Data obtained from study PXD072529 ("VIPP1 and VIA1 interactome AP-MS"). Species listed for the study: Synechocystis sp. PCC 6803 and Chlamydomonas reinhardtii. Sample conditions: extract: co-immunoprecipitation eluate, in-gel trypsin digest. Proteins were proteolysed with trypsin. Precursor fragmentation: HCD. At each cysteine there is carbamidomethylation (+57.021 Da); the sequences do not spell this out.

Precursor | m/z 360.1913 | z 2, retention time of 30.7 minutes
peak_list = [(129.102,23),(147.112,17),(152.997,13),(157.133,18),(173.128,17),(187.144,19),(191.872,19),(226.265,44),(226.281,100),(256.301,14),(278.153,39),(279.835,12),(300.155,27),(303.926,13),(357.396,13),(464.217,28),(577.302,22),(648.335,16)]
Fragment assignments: 147.112 is y1; 278.153 is y2; 464.217 is y4; 577.302 is y5; 648.335 is y6; 129.102 is y1-H2O; 300.155 is internal LAD
Peptide call: AALADMK, 0.99
Modified residues: none
Elemental formula: C30H54N8O10S
Calculated mass: 718.3684 Da
Error: -0.4 ppm
Matched intensity: 38%
Bonds covered: 5 of 6
Source protein: Pre-mRNA-processing factor 19 (CHLRE_02g073650v5, A8I9S6)
Residues: 127-133
Species: Chlamydomonas reinhardtii
Order not shown by the fragments: A4-D5